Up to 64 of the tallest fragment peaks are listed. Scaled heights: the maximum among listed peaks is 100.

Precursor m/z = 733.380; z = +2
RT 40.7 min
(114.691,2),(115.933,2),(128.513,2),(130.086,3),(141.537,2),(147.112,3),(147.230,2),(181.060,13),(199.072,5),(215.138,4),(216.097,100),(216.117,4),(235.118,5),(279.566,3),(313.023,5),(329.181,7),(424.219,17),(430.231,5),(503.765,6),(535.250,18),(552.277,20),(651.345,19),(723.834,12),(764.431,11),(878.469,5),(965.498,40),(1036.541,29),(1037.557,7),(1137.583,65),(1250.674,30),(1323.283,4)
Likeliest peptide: SQITASNLVQNYK (confidence 99%)
Elemental formula: C63H104N18O22
Matched intensity: 85%
From protein: DNA replication complex GINS protein PSF3 (GINS3, Q9BRX5)
Position in protein: 195-207
Species: Homo sapiens
Measured neutral mass: 1464.745 Da
Peak annotations:
b2	216.097
y10	1137.583
y8	965.498
y11	1250.674
y9	1036.541
y4	552.277
y5	651.345
y4-17	535.250
y3	424.219
y6	764.431
b3	329.181
b2-17	199.072
y7	878.469
b4	430.231
internal IT	215.138
y1-17	130.086
y1	147.112

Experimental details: Organism of origin: Homo sapiens. MS/MS fragmentation: HCD.